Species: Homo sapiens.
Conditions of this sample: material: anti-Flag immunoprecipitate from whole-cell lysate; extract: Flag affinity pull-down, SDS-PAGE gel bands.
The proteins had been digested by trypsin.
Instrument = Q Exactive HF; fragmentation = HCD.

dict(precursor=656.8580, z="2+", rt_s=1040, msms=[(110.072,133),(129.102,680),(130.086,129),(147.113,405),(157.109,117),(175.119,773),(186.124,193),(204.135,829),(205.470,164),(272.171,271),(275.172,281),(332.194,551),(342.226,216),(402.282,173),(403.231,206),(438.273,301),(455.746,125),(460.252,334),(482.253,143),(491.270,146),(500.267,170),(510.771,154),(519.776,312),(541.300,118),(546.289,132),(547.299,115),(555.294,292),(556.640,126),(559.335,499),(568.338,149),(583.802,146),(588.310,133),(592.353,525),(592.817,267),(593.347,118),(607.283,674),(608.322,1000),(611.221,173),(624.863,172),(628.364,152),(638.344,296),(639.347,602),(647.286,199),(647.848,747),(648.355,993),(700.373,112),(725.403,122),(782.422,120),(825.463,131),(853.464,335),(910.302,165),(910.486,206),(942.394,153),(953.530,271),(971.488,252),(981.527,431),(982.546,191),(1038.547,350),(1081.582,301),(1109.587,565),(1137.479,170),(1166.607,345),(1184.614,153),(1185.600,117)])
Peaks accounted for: 147.113 y1 +K, 204.135 y2 +G, 275.172 y3 +A, 332.194 y4 +G, 403.231 y5 +A, 460.252 y6 +G, 588.310 y8 +GA, 971.488 y13, 342.226 b3 +RGK, 725.403 b8, 782.422 b9 +G, 853.464 b10 +A, 910.486 b11 +G, 455.746 b11++, 981.527 b12 +A, 491.270 b12++, 1038.547 b13 +G, 519.776 b13++, 1109.587 b14 +A, 555.294 b14++, 1166.607 b15 +G, 583.802 b15++, 129.102 y1-H2O, 130.086 y1-NH3, 186.124 y2-H2O, 1081.582 y14-H2O, 510.771 b13-H2O++, 546.289 b14-H2O++, 953.530 a12, 647.848 p-H2O++, 648.355 p-H2O++ iso1
Candidates, best first: {"RGKPASGAGAGAGAGK": "99%"}
Modifications: none; Formula: C53H93N21O18; Monoisotopic mass: 1311.7007 Da; Share of listed intensity explained: 54%; Bond coverage: 9 of 15; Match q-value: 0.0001; From protein: U3 small nucleolar RNA-interacting protein 2 (RRP9, O43818); Protein positions: 10-25; Order not shown by the fragments: R1-K3, P4-A8